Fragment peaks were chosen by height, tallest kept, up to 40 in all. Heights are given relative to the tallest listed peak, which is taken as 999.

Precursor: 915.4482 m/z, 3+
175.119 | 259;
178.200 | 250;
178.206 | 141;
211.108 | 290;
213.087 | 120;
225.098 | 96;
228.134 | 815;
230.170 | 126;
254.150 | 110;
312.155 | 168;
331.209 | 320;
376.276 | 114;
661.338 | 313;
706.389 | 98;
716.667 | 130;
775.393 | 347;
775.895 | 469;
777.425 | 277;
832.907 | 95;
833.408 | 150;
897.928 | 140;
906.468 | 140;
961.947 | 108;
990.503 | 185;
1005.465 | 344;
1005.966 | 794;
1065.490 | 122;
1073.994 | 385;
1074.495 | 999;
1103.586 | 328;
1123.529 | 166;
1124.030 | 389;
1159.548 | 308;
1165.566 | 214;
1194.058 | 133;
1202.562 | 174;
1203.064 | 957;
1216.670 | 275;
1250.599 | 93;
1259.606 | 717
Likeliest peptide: VQISAVHSEEDIDRC[+57.0215]VEAFVEVGR
Probability: 99%
Next best: none
Formula: C116H186N34O41S | Share of listed intensity explained: 57% | Bond coverage: 15 of 23
Interpreted peaks: 175.119 is y1, 211.108 is b2-NH3, 225.098 is int. HS, 228.134 is b2, 331.209 is y3, 661.338 is y11++, 706.389 is y6, 775.393 is y13++, 775.895 is y13++ isotope, 777.425 is y7, 832.907 is y14++, 833.408 is y14++ isotope, 906.468 is y8, 961.947 is y16++, 1005.465 is y17++, 1005.966 is y17++ isotope, 1065.490 is y18-NH3++, 1073.994 is y18++, 1123.529 is y19++, 1124.030 is y19++ isotope, 1165.566 is y10, 1194.058 is y21-NH3++, 1202.562 is y21++, 1250.599 is y22-NH3++

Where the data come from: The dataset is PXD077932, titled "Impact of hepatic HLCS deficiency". The material is from Mus musculus. The sample: run type: fraction series; material: liver; genotype: Hlcs floxed; time: 24 h fasted; tmt mix: eGFP-injected control and iCre-injected Hlcs liver knockout; fraction: 12. Cleavage enzyme: trypsin. Acquisition: HCD on Orbitrap Fusion Lumos.